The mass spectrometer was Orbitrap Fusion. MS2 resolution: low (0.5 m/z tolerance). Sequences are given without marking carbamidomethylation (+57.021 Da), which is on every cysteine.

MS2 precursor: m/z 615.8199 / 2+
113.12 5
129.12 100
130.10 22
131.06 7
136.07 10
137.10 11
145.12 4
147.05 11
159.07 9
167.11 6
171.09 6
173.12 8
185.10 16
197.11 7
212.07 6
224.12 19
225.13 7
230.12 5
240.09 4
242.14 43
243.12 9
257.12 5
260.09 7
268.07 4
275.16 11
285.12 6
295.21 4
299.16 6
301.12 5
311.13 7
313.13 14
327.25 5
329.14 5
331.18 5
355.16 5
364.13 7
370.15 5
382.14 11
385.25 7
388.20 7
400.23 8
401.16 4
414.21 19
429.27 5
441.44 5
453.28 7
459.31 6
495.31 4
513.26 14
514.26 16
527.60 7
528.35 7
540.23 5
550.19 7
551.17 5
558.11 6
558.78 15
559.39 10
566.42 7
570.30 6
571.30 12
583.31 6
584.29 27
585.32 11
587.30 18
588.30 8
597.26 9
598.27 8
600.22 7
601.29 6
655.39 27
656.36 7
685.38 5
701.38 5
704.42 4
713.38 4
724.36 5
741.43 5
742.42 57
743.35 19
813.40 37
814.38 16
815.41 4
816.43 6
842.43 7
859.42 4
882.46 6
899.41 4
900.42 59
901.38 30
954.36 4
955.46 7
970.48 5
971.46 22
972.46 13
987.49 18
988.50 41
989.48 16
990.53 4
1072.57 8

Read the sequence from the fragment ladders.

The precursor at m/z 615.8199, charge 2+, has a neutral mass of 1229.625 Da.

Here is the y series, read from the C-terminus and starting from water plus a proton (19.018):
y 185.10: +166.08 = a stretch that the mass alone does not identify
y 327.25: +142.15 = maybe A + A
y 414.21: +86.96 = S
y 513.26: +99.05 = V
y 584.29: +71.03 = A
y 655.39: +71.10 = A
y 742.42: +87.03 = S
y 813.40: +70.98 = A
y 900.42: +87.02 = S
y 971.46: +71.04 = A
y 1072.57: +101.11 = T
MH+ minus the last y ion: 158.06 = a gap that may be A + S, or G + T (this step gives no order)

In the b series, reading runs from the N-terminus and begins at a proton (1.007):
b2 159.07: +158.06 = a gap that may be A + S, or G + T (this step gives no order)
b3 260.09: +101.02 = T
b4 331.18: +71.09 = A

Result: [158.06 Da]TASASAAVS[142.15 Da][166.08 Da], incomplete where a mass is shown.

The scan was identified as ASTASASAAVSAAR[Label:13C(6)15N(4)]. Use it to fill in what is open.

Gap 158.06 -> AS (158.069)
Gap 142.15 -> AA (142.074)
Gap 166.08 -> R[Label:13C(6)15N(4)] (166.109)
The peptide's calculated mass is 1229.624 Da.

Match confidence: near certain, 99%
What each peak is: y_1 185.10 | y_3 327.25 | y_4 414.21 | y_5 513.26 | y_6 584.29 | y_7 655.39 | y_8 742.42 | y_9 813.40 | y_10 900.42 | y_11 971.46 | y_12 1072.57 | b_2 159.07 | b_3 260.09 | b_4 331.18 | y_1-H2O 167.11 | y_5-H2O 495.31 | y_8-H2O 724.36 | y_10-H2O 882.46 | y_13-H2O++ 571.30 | b_3-H2O 242.14 | b_4-H2O 313.13 | b_5-H2O 400.23 | y_6 isotope 585.32 | y_7 isotope 656.36 | y_8 isotope 743.35 | y_9 isotope 814.38 | y_10 isotope 901.38 | y_11 isotope 972.46